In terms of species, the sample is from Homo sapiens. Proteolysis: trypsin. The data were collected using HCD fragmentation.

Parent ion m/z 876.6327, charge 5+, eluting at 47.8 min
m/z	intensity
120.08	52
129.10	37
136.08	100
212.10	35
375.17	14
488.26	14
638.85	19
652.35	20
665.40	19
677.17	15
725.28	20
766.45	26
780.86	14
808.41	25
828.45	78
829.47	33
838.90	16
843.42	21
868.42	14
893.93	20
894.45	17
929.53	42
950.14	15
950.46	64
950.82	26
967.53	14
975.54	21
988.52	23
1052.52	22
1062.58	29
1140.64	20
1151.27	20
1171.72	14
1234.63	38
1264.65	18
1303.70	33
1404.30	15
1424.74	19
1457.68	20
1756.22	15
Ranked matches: {"LEKPQGLYPNYLNPSSGQWGQHHVSVGGLGDSFYEYLLK picked at isotope +1": "35%", "LEKPQGLYPNYLN[+0.9840]PSSGQWGQHHVSVGGLGDSFYEYLLK": "10%", "LEKPQGLYPNYLNPSSGQ[+0.9840]WGQHHVSVGGLGDSFYEYLLK": "5%", "LEKPQGLYPNYLNPSSGQWGQ[+0.9840]HHVSVGGLGDSFYEYLLK": "5%", "something unlisted": "45%"}
Observed mass: 4378.127 Da (M+1 peak)
Interpreted peaks (top candidate):
665.40,y5
828.45,y6
975.54,y7
488.26,y7^2+
1062.58,y8
1234.63,y10
950.14,y26^3+
766.45,b7
929.53,b8
1140.64,b10
1303.70,b11
652.35,b11^2+
129.10,y1-H2O
375.17,YPN internal
120.08,immonium F
136.08,immonium Y